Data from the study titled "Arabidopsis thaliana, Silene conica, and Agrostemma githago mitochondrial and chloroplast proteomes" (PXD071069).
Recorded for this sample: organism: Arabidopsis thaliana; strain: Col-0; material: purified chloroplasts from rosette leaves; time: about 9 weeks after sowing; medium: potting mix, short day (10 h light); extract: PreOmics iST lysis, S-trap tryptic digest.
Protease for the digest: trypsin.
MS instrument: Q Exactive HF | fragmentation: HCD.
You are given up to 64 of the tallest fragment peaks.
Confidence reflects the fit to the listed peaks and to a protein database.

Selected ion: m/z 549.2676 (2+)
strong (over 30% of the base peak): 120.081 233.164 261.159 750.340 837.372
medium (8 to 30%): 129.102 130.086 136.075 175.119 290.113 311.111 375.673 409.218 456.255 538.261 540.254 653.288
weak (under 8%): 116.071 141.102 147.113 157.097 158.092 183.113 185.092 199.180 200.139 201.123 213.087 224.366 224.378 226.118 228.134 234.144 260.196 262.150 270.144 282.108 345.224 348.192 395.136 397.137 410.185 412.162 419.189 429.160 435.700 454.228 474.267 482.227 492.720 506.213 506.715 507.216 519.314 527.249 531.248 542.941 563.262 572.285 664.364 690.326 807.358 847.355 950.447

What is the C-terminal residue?
Arginine (R)

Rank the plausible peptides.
{"FLSPDEFSR": "secure, 99%"}

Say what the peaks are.
| m/z | ion |
|---|---|
| 120.081 | immonium F |
| 233.164 | a2 |
| 837.372 | y7 |
| 750.340 | y6 |
| 261.159 | b2 |
| 375.673 | y6(2+) |
| 538.261 | y4 |
| 653.288 | y5 |
| 175.119 | y1 |
| 409.218 | y3 |
| 419.189 | y7(2+) |
| 157.097 | SP-CO internal |
| 201.123 | LS internal |
| 950.447 | y8 |
| 185.092 | SP internal |
| 410.185 | y7-H2O(2+) |
| 429.160 | SPDE internal |
| 348.192 | b3 |
| 213.087 | PD internal |
| 262.150 | y2 |
| 183.113 | LS-H2O internal |
| 158.092 | y1-NH3 |